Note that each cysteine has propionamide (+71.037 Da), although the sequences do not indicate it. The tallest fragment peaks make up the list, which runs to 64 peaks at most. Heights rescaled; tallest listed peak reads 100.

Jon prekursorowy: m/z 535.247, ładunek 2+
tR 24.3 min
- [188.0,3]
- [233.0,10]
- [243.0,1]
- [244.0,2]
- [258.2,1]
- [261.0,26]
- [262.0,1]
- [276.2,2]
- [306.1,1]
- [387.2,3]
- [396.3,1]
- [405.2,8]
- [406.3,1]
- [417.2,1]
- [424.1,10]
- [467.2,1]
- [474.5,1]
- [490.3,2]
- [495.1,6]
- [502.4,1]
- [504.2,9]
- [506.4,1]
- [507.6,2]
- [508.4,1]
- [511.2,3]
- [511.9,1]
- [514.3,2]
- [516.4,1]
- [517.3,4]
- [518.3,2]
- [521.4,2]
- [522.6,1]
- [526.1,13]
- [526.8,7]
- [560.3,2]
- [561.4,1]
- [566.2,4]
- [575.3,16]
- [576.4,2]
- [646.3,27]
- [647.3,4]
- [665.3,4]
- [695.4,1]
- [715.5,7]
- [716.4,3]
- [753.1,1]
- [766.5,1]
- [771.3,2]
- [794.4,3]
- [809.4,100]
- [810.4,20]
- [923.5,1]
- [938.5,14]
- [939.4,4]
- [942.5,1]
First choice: MEYAAVEEK, probability 99%
PTMs: none; Elemental formula: C46H72N10O17S; Theoretical neutral mass: 1068.4798 Da; Bonds covered: 7 of 8; Precursor neutral mass: 1068.479 Da; Stretches of unproven order: E8-K9
What each peak is: a2 at 233.0, b2 at 261.0, y3-H2O at 387.2, y3 at 405.2, y3+i at 406.3, b3 at 424.1, b4 at 495.1, y4 at 504.2, p-H2O^2 at 526.1, b5 at 566.2, y5 at 575.3, y5+i at 576.4, y6 at 646.3, b6 at 665.3, b7 at 794.4, y7 at 809.4, y7+i at 810.4, y8 at 938.5, y8+i at 939.4

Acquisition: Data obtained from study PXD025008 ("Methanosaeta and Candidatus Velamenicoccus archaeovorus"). Sample details: run type: fraction series; organism: Methanosaeta and Candidatus Velamenicoccus archaeovorus (enrichment culture); material: cells; medium: methanogenic medium with limonene as carbon source; extract: 10 000 S pellet (10kS cells); fraction: gel slice 04. The protein sample was treated with trypsin for digestion. For these measurements the instrument was LTQ Orbitrap Velos and fragmentation was done by CID. Fragment tolerance: 0.5 m/z.